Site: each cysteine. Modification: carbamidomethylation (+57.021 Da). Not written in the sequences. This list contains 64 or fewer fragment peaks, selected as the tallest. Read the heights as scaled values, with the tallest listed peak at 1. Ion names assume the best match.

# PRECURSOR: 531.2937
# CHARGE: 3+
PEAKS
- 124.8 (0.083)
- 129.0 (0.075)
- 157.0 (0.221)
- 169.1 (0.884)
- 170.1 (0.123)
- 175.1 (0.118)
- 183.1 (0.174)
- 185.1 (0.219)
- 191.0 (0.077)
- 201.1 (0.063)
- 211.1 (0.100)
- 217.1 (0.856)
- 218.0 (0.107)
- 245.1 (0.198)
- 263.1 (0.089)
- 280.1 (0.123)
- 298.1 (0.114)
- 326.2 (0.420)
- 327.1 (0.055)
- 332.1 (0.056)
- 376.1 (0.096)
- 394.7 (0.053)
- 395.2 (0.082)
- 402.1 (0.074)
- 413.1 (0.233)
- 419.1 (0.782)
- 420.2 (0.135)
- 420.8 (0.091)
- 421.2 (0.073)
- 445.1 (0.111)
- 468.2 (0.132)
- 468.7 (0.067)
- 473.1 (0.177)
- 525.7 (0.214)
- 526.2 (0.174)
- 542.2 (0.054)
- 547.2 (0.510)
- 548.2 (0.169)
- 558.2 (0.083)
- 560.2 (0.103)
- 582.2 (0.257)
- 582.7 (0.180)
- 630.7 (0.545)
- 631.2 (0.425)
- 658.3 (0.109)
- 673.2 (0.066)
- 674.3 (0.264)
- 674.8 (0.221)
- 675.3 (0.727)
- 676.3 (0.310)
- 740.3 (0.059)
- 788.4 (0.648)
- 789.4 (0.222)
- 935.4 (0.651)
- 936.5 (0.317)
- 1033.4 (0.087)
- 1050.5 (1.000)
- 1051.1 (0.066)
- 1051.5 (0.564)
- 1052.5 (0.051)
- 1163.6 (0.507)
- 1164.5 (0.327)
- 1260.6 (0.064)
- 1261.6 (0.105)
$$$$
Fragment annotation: y8 1050.5, a2 217.1, y3 419.1, y5 675.3, y7 935.4, y6 788.4, y10++ 630.7, y4 547.2, y9 1163.6, y9 13C 1164.5, y7 13C 936.5, y5 13C 676.3, y11++ 674.3, y9++ 582.2, y6 13C 789.4, y1-H2O 157.0, y8++ 525.7, b2 245.1, y4 13C 548.2, y3 13C 420.2, y7++ 468.2, y1 175.1, y5-NH3 658.3, y10+++ 420.8, y8-NH3 1033.4, y6++ 395.2, y3-NH3 402.1, y10 1260.6, y12++ 740.3, b3 332.1, b5 542.2
Ranking:
* IMSPLDFLQKPFR (99%)
Modifications: none | Formula: C75H118N18O18S | Explained intensity: 64% | Bond coverage: 11 of 12 | Protein: AMP-dependent synthetase and ligase (Tery_2109, Q113H9) | Protein positions: 233-245 | Species: Trichodesmium erythraeum | Precursor neutral mass: 1590.859 Da | Stretches of unproven order: P11-F12

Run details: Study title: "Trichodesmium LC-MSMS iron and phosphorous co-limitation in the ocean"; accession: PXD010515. The sample comes from Trichodesmium erythraeum IMS101. Conditions of this sample: strain: IMS101. Cleaved with trypsin. Instrument = Orbitrap Fusion. MS2 resolution: low (0.5 m/z tolerance).